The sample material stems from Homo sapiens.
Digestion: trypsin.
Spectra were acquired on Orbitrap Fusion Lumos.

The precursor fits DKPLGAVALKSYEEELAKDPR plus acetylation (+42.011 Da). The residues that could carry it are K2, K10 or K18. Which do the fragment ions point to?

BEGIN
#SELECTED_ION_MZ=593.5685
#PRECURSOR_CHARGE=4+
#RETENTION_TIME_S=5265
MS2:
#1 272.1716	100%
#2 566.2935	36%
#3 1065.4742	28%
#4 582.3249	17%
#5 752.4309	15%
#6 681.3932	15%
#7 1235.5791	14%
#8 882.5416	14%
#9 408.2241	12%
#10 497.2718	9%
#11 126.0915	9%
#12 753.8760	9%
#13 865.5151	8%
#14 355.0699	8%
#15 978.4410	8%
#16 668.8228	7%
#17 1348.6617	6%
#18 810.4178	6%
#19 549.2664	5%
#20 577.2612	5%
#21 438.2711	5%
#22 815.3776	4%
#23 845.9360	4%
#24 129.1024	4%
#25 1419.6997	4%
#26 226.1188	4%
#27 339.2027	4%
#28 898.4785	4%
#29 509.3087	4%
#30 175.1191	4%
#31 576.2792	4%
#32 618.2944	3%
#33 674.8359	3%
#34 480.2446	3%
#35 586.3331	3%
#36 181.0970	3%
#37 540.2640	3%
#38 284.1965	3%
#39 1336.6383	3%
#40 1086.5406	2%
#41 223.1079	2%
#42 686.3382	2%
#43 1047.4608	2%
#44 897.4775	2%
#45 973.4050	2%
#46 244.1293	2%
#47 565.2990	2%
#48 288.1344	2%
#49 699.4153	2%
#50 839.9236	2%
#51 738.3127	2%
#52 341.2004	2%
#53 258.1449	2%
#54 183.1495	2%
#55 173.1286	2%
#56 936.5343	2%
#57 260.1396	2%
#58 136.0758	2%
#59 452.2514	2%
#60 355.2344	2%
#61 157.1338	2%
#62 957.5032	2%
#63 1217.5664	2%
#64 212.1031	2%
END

The peptide is DKPLGAVALK[Acetyl]SYEEELAKDPR; the site is K10. For b6 at 582.3249, b8 at 752.4309 and y12 2+ at 753.8760, K10 gives a match and placement on K2 gives none. The observation of y5 at 586.3331, y11 2+ at 668.8228 and y11 at 1336.6383 is consistent with K10 and inconsistent with K18.

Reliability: 0.90
Labelled peaks: 272.17 is y2, 582.32 is b6, 752.43 is b8, 681.39 is b7, 126.09 is imm(K(ac)-NH3), 753.88 is y12 2+, 865.52 is b9, 668.82 is y11 2+, 810.42 is y13 2+, 438.27 is int PLGAV, 845.94 is y14 2+, 226.12 is b2-H2O, 339.20 is int PLGA, 509.31 is b10-H2O 2+, 175.12 is y1, 586.33 is y5, 284.20 is int LK[Acetyl], 1336.64 is y11, 1086.54 is y9, 244.13 is b2, 565.30 is b6-NH3, 699.42 is y6, 341.20 is b7 2+, 258.14 is int K[Acetyl]S, 136.08 is imm(Y), 355.23 is int ALK[Acetyl], 957.50 is y8